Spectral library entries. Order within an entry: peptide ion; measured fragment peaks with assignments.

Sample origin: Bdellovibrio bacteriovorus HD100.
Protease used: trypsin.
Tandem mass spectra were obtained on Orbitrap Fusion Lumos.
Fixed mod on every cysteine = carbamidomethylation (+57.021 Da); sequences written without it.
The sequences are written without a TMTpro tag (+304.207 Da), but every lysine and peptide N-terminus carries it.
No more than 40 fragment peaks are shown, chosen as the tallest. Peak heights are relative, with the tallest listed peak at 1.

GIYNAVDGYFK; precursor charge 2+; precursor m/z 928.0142
226.814[0.721]
226.830[0.584]
230.170[0.234]
246.192[0.074]
305.215[0.325] <whole tag>
309.128[0.070]
316.179[0.071]
362.236[0.310] <b1>
388.287[0.110]
418.297[0.084]
447.325[0.229] <a2>
451.320[0.597] <y1>
475.320[0.372] <b2>
598.387[0.417] <y2>
622.381[0.115]
638.381[0.228] <b3>
745.368[0.126]
745.443[0.103]
752.423[0.567] <b4>
795.466[0.154] <a5>
818.473[1.000] <y4>
823.461[0.607] <b5>
919.506[0.141] <p-17^2>
922.531[0.326] <b6>
933.501[0.486] <y5>
945.573[0.082]
1020.974[0.082]
1032.565[0.147] <y6>
1037.557[0.574] <b7>
1094.580[0.097] <b8>
1103.605[0.137] <y7>
1217.647[0.172] <y8>
1257.646[0.267] <b9>
1380.713[0.164] <y9>
1413.640[0.086]
1481.738[0.094]
1676.847[0.106]
1693.871[0.558]
1698.900[0.278]
Confidence: 0.99

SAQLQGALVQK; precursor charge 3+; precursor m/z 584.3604
226.825[0.253]
230.170[0.033]
232.176[0.039]
233.179[0.083]
281.187[0.036]
296.174[0.033]
305.214[0.152] <whole tag>
352.717[0.041]
388.287[0.064]
390.303[0.137]
418.298[0.302]
445.256[0.212]
451.319[0.492] <y1>
463.282[0.052] <b2>
489.335[0.136]
561.366[0.034] <y2-18>
562.350[0.066] <y2-17>
566.346[0.141]
579.377[0.188] <y2>
590.333[0.059]
591.341[0.309] <b3>
602.419[0.118]
637.382[0.032]
678.448[0.086] <y3>
679.429[0.108]
704.425[0.120] <b4>
717.446[0.223]
735.455[0.047]
750.466[0.292]
863.553[0.055]
889.506[0.029] <b6>
935.587[0.087]
938.591[0.037]
960.537[0.066] <b7>
989.603[0.048]
990.604[0.049]
1006.623[0.618]
1007.622[1.000]
1011.633[0.181]
1035.613[0.029]
Confidence: 0.99

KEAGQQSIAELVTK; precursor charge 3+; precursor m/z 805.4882
230.170[0.135]
305.214[0.119] <whole tag>
433.783[0.084] <b2^2>
451.319[0.404] <y1>
547.370[0.084]
548.372[0.395]
552.367[0.843] <y2>
561.841[0.255] <b5^2>
606.320[0.149]
611.872[0.121]
625.870[0.466] <b6^2>
649.420[0.166]
651.435[0.516] <y3>
655.388[0.131]
660.381[0.262] <b7-18^2>
669.386[0.861] <b7^2>
711.931[0.209]
716.922[0.260] <b8-18^2>
725.928[0.507] <b8^2>
761.447[0.557] <b9^2>
762.408[0.127]
764.519[0.306] <y4>
799.811[0.111] <p-17^3>
811.970[0.109]
825.968[1.000] <b10^2>
863.455[0.100]
882.510[0.382] <b11^2>
893.561[0.264] <y5>
932.043[0.107] <b12^2>
962.526[0.145]
964.599[0.410] <y6>
1063.573[0.203]
1120.654[0.082]
1127.158[0.195]
1127.656[0.299]
1129.664[0.229]
1164.719[0.090] <y8>
1449.799[0.183]
1450.801[0.278]
1454.810[0.095]
Confidence: 0.99

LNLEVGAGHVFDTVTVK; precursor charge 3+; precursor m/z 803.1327
110.071[0.632] <H immonium>
226.813[0.143]
226.829[0.189]
237.134[0.073] <int(HV)>
305.213[0.077] <whole tag>
387.738[0.076]
394.220[0.080]
418.299[0.194] <b1>
422.214[0.070]
437.272[0.083]
451.320[0.777] <y1>
465.782[0.151]
532.340[0.177] <b2>
550.388[0.368] <y2>
584.343[0.797]
598.341[1.000] <b9^2>
633.878[0.176]
645.425[0.223] <b3>
647.875[0.375] <b10^2>
651.436[0.827] <y3>
721.408[0.118] <b11^2>
750.504[0.201] <y4>
774.468[0.543] <b4>
778.922[0.269] <b12^2>
779.423[0.284] <b12^2 isotope>
820.442[0.228] <b13-18^2>
829.948[0.084]
851.552[0.240] <y5>
873.536[0.319] <b5>
921.002[0.116]
930.556[0.188] <b6>
966.579[0.255] <y6>
1001.593[0.348] <b7>
1017.540[0.078]
1058.616[0.871] <b8>
1113.647[0.474] <y7>
1115.639[0.071]
1124.134[0.117]
1127.136[0.079]
1212.717[0.123] <y8>
Confidence: 0.99

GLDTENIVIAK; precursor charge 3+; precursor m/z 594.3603
185.164[0.063] <int(IV-28)>
213.160[0.029] <int(IV)>
226.082[0.031] <int(EN-18)>
226.815[0.090]
226.831[0.053]
230.170[0.029]
244.092[0.051] <int(EN)>
285.009[0.060]
305.215[0.036] <whole tag>
337.196[0.072]
345.140[0.040] <int(TEN)>
346.202[0.035]
355.069[0.077]
356.070[0.102]
362.237[0.037] <b1>
387.720[0.034]
401.717[0.187]
410.721[0.038]
449.733[0.031]
451.320[0.436] <y1>
458.738[0.109]
467.742[0.069]
475.319[0.121] <b2>
521.355[0.042]
522.357[0.675] <y2>
524.285[0.090]
548.372[0.034]
590.347[0.369] <b3>
635.441[0.535] <y3>
673.383[0.116] <b4-18>
691.394[0.251] <b4>
734.508[0.201] <y4>
792.442[0.034] <a5>
820.436[0.417] <b5>
906.481[0.063] <a6>
933.479[0.046]
934.479[1.000] <b6>
1019.573[0.031] <a7>
1047.562[0.127] <b7>
1146.639[0.043] <b8>
Confidence: 0.99

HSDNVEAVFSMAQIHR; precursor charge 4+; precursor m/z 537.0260
120.080[0.267] <F immonium>
167.055[0.088]
175.118[0.115] <y1>
207.643[0.062]
221.640[0.049] <b1^2>
226.825[0.081]
239.094[0.042]
281.050[0.075]
299.061[0.419]
300.061[0.471]
312.177[0.113] <y2>
322.669[0.158] <b3^2>
345.976[0.049]
359.028[0.052]
360.028[0.100]
365.693[0.105]
371.177[0.080] <b4-17^2>
379.690[0.559] <b4^2>
406.713[0.093]
415.036[0.086]
415.227[0.325]
416.036[0.324]
425.261[0.130] <y3>
429.224[0.408] <b5^2>
442.273[0.093] <b1>
493.746[0.692] <b6^2>
504.107[0.070]
520.259[0.079] <b7-18^2>
520.752[0.159] <b7-17^2>
529.264[1.000] <b7^2>
553.319[0.227] <y4>
578.798[0.133] <b8^2>
607.331[0.047] <y5-17>
624.356[0.372] <y5>
644.330[0.055] <b3>
755.396[0.169] <y6>
758.374[0.087] <b4>
842.428[0.299] <y7>
989.495[0.165] <y8>
1057.519[0.047] <b7>
Confidence: 0.99